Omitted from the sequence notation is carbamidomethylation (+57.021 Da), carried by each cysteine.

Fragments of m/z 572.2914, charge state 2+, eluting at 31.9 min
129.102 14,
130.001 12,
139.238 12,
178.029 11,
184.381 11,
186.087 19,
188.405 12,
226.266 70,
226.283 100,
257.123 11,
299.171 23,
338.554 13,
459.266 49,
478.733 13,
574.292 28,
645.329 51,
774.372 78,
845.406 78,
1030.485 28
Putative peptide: LGQAEADAAAAR
Assignment confidence: 99%
PTMs: none; Molecular formula: C46H78N16O18; Calculated monoisotopic mass: 1142.5680 Da; Error: +0.2 ppm; Cleavages seen: 6 of 11; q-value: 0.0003; Source protein: Uncharacterized protein (CHLRE_06g271950v5, A0A2K3DNG6); Position in protein: 1075-1086; Order not shown by the fragments: G2-Q3, A8-R12
What each peak is:
| m/z | ion |
|---|---|
| 186.087 | int(GQ) |
| 257.123 | int(GQA) |
| 299.171 | b3 |
| 459.266 | y5 |
| 574.292 | y6 |
| 645.329 | y7 |
| 774.372 | y8 |
| 845.406 | y9 |
| 1030.485 | y11 |

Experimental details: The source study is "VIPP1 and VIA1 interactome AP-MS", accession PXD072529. The study covers Synechocystis sp. PCC 6803 and Chlamydomonas reinhardtii. Recorded for this sample: extract: co-immunoprecipitation eluate, in-gel trypsin digest. Digested with trypsin. MS/MS fragmentation: HCD.